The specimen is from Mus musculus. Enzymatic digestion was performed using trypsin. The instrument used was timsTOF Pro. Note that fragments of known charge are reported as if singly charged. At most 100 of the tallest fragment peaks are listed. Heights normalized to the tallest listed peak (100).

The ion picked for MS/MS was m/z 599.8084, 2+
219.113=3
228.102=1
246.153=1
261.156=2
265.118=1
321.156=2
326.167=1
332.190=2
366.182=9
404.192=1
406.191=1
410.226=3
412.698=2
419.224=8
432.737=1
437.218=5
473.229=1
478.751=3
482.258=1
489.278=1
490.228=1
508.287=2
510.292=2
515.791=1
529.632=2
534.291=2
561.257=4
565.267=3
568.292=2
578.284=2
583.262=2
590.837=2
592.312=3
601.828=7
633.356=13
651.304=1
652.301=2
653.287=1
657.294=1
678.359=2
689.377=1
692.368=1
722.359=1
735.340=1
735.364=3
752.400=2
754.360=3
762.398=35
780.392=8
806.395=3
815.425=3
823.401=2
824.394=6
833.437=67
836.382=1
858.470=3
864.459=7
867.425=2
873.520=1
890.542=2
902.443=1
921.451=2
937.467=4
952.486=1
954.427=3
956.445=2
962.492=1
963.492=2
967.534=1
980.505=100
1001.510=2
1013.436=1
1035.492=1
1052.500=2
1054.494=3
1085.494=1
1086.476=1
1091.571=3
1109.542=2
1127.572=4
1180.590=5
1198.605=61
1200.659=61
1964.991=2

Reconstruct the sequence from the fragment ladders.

Precursor (2+) at m/z 599.8084: neutral mass 1197.602 Da.

From a start of water plus a proton (19.018), the y ions read from the C-terminal end:
y2 261.156: +242.138 = possibly E + L/I, or K + N (order not shown)
y3 332.190: +71.034 = A
y4 419.224: +87.034 = S
y? 633.356: +214.132 = possibly L/I + T (order not shown)
y? 762.398: +129.042 = E
y? 833.437: +71.039 = A
y? 980.505: +147.068 = F
y? 1127.572: +147.067 = F
Difference between MH+ and the last y ion: 71.04 = A

b series, N-terminal end first, starting from the mass of a proton (1.007):
b2 219.113: +218.106 = possibly A + F (order not shown)
b3 366.182: +147.069 = F
b4 437.218: +71.036 = A
b? 780.392: +343.174 = a gap of unknown composition
b? 867.425: +87.033 = S
b? 1052.500: +185.075 = possibly A + N, or G + Q (order not shown)
Between the last b ion and the whole peptide (MH+ - H2O): 128.10 = K

Given the precursor mass, the b ion at 1052.500 and the y ion at 261.156 break bonds that are 114.04 apart: N

So far the sequence reads AFFAE[214.132 Da]SANK, with masses in place of the unread parts.

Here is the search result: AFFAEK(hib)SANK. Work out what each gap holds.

214.132 = K(hib) (calculated 214.132)
Whole peptide: calculated 1197.603 Da, measured 1197.602.

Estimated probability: 0.90
Peaks accounted for:
219.113,b2+
261.156,y2+
332.190,y3+
366.182,b3+
419.224,y4+
437.218,b4+
633.356,y5+
752.400,a6+
762.398,y6+
780.392,b6+
815.425,y7-H2O+
833.437,y7+
867.425,b7+
962.492,y8-H2O+
980.505,y8+
1052.500,b9+
1127.572,y9+
1198.605,parent+